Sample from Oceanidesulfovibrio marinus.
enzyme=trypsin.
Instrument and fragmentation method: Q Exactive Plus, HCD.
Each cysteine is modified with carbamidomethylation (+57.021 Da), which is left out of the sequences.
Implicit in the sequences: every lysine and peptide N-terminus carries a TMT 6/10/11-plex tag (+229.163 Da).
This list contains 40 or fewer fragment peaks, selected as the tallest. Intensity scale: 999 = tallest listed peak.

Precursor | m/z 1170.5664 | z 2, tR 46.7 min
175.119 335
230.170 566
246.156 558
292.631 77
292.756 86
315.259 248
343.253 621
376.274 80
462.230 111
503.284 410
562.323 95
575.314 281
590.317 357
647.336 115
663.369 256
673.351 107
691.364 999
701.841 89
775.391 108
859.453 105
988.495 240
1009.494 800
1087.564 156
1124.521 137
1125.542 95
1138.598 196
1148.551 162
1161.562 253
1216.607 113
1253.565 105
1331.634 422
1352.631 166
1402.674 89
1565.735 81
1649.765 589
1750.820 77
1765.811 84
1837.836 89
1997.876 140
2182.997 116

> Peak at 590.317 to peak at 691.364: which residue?
Observed difference: 101.047. Matching residue: threonine (T). Residue mass: 101.048.

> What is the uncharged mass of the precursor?
2339.118 Da, from (m/z − 1.00728) × 2.

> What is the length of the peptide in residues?
19 residues in total.

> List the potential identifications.
1) LCSTPAEVEDAYAELSEAR: very high

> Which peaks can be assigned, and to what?
175.119: y(1)+, 246.156: y(2)+, 462.230: y(4)+, 575.314: y(5)+, 775.391: y(7)+, 1009.494: y(9)+, 1124.521: y(10)+, 1253.565: y(11)+, 1352.631: y(12)+, 1649.765: y(15)+, 1750.820: y(16)+, 1837.836: y(17)+, 1997.876: y(18)+, 343.253: b(1)+, 503.284: b(2)+, 590.317: b(3)+, 691.364: b(4)+, 859.453: b(6)+, 988.495: b(7)+, 1087.564: b(8)+, 1216.607: b(9)+, 1331.634: b(10)+, 1402.674: b(11)+, 1565.735: b(12)+, 1765.811: b(14)+, 673.351: b(4)-H2O+, 315.259: a(1)+, 562.323: a(3)+, 663.369: a(4)+, 1161.562: precursor-H2O++, 230.170: cleaved tag

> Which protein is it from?
DNA ligase (ligA, A0ABX6ND56), residues 275 to 293.

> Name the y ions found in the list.
y1, y2, y4, y5, y7, y9, y10, y11, y12, y15, y16, y17 and y18.